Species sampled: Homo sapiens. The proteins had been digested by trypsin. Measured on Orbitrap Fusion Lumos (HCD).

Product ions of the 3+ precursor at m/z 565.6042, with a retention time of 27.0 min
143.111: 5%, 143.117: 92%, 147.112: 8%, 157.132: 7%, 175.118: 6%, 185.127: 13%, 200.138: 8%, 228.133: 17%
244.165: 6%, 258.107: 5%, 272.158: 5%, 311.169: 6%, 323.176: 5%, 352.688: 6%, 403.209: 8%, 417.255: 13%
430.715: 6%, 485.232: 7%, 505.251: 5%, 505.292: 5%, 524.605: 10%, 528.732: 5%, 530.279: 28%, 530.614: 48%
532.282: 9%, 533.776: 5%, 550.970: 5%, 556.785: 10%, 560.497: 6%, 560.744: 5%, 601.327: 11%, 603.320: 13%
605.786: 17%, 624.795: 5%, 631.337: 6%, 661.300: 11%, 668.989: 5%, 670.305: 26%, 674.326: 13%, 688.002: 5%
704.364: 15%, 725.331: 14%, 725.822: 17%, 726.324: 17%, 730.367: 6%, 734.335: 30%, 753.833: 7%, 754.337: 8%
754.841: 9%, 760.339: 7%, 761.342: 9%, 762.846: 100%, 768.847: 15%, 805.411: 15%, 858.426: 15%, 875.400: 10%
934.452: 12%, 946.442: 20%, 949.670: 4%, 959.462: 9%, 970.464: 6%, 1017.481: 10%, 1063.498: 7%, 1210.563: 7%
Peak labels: 762.846 = y13++ | 143.117 = a1 | 734.335 = y12++ | 670.305 = y11++ | 228.133 = b2 | 726.324 = y12-NH3++ iso1 | 725.822 = y12-NH3++ | 605.786 = y10++ | 704.364 = y6 | 805.411 = y7 | 725.331 = y12-H2O++ | 417.255 = y3 | 603.320 = y5 | 934.452 = y8 | 661.300 = y11-H2O++ | 761.342 = b6 | 754.841 = y13-NH3++ iso1 | 532.282 = y4 | 200.138 = a2 | 403.209 = y7++ | 147.112 = y1 | 754.337 = y13-NH3++ | 753.833 = y13-H2O++ | 485.232 = b4 | 1210.563 = y10 | 1063.498 = y9 | 352.688 = y6++ | 258.107 = internal QE
Leading candidate: [Carbamidomethyl]-LGQEFEETTADNRK [fairly high, 85%]
Calculated monoisotopic mass: 1693.7907 Da
Error: +0.0 ppm
Cleavages seen: 12 of 13
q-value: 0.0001
From protein: Myelin P2 protein (PMP2, P02689)
Residues: 67-80
Species: Homo sapiens
Neutral mass: 1693.791 Da
Order taken from the database: N12-R13